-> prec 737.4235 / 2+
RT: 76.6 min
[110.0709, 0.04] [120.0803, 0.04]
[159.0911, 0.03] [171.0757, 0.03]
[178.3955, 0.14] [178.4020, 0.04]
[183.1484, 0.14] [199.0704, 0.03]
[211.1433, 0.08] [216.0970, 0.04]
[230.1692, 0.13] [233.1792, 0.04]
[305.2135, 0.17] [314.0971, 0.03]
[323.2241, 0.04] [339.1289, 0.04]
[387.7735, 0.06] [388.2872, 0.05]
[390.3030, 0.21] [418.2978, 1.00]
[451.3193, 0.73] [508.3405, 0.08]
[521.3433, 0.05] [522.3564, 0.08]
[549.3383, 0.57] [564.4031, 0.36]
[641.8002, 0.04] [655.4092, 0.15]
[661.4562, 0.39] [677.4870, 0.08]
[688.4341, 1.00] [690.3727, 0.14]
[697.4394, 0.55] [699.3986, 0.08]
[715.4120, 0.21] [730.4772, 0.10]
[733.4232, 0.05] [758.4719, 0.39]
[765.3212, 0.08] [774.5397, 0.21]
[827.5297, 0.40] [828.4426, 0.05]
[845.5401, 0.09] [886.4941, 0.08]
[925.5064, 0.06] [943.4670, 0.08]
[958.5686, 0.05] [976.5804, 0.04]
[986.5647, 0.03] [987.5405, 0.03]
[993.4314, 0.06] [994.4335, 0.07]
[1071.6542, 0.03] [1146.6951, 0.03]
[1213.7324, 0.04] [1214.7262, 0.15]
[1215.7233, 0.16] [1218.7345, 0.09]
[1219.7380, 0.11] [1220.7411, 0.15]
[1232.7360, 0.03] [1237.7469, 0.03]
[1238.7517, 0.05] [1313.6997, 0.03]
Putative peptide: [+304.2071]-LMPS[+79.9663]PLK[+304.2071] [0.99]
Mods: a TMTpro tag on the N-terminus, phosphorylation on S4 and a TMTpro tag on K7; Formula: C52[13C]14H115N10[15N]4O18PS; Theoretical neutral mass: 1472.8323 Da; Explained intensity: 57%; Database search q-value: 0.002; Source protein: Kinesin-like protein KIF18A (KIF18A, Q8NI77); Precursor neutral mass: 1472.832 Da; Order not fixed by the main ion series: P3-S4
Annotation: 451.3193: y1; 564.4031: y2; 661.4562: y3; 925.5064: y5; 418.2978: b1; 549.3383: b2; 730.4772: y4-H3PO4; 827.5297: y5-H3PO4; 958.5686: y6-H3PO4; 715.4120: b4-H3PO4; 390.3030: a1; 521.3433: a2; 688.4341: precursor-H3PO4²⁺; 183.1484: PL-CO internal; 211.1433: PL internal; 305.2135: tag ion

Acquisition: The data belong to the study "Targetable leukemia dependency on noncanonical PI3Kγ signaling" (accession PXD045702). Derived from Homo sapiens. The protease here was trypsin. Spectra were recorded on Orbitrap Fusion Lumos using HCD fragmentation.